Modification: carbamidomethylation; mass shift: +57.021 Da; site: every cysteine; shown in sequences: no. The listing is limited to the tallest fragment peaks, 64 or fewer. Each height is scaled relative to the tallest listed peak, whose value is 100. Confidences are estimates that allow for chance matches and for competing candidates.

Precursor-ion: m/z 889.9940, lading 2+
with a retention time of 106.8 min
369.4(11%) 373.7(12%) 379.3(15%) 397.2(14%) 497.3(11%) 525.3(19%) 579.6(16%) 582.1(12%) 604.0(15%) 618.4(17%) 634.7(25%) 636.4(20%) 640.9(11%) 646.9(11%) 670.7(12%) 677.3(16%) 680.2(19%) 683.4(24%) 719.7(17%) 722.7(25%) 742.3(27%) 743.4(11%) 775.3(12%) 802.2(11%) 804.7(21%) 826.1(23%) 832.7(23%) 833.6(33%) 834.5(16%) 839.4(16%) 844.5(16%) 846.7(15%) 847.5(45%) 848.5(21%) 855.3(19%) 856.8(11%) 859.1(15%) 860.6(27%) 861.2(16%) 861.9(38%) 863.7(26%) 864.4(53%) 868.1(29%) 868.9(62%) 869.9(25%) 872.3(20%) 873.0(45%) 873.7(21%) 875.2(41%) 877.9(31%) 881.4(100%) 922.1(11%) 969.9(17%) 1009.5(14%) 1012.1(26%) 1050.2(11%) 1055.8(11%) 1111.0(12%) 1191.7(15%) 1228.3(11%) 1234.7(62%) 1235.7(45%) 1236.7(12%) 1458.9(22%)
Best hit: (ac)-SSPTIPSRLYSLLFR
Chance of being right: 55%
Not ruled out: TPPTTHSVGTALAGRRR with an M+1 precursor [10%]
More than one sequence is compatible with the scan.
Measured neutral mass: 1777.973 Da
Fragment assignments under the best match:
369.4(11%) [unknown] 373.7(12%) [unknown] 379.3(15%) [unknown] 397.2(14%) [b(4)-H2O] 497.3(11%) [unknown] 525.3(19%) [unknown] 579.6(16%) [unknown] 582.1(12%) [unknown] 604.0(15%) [unknown] 618.4(17%) [y(5)-NH3] 634.7(25%) [unknown] 636.4(20%) [unknown] 640.9(11%) [unknown] 646.9(11%) [unknown] 670.7(12%) [unknown] 677.3(16%) [unknown] 680.2(19%) [unknown] 683.4(24%) [unknown] 719.7(17%) [unknown] 722.7(25%) [unknown] 742.3(27%) [unknown] 743.4(11%) [unknown] 775.3(12%) [unknown] 802.2(11%) [unknown] 804.7(21%) [unknown] 826.1(23%) [unknown] 832.7(23%) [unknown] 833.6(33%) [unknown] 834.5(16%) [unknown] 839.4(16%) [unknown] 844.5(16%) [unknown] 846.7(15%) [unknown] 847.5(45%) [unknown] 848.5(21%) [unknown] 855.3(19%) [unknown] 856.8(11%) [unknown] 859.1(15%) [unknown] 860.6(27%) [unknown] 861.2(16%) [unknown] 861.9(38%) [unknown] 863.7(26%) [unknown] 864.4(53%) [unknown] 868.1(29%) [unknown] 868.9(62%) [unknown] 869.9(25%) [unknown] 872.3(20%) [unknown] 873.0(45%) [unknown] 873.7(21%) [unknown] 875.2(41%) [unknown] 877.9(31%) [unknown] 881.4(100%) [precursor-H2O++] 922.1(11%) [unknown] 969.9(17%) [unknown] 1009.5(14%) [unknown] 1012.1(26%) [unknown] 1050.2(11%) [unknown] 1055.8(11%) [unknown] 1111.0(12%) [unknown] 1191.7(15%) [unknown] 1228.3(11%) [unknown] 1234.7(62%) [unknown] 1235.7(45%) [unknown] 1236.7(12%) [unknown] 1458.9(22%) [unknown]

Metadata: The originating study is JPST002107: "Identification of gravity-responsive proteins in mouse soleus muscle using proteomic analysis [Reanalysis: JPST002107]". The sample derives from Mus musculus. The sample: strain: C57BL/6J; material: soleus muscle; treatment: hindlimb unloading. Peptides were generated by digestion with trypsin. For these measurements the instrument was LTQ Orbitrap Elite. Fragment masses are of low resolution, good to about 0.5 m/z.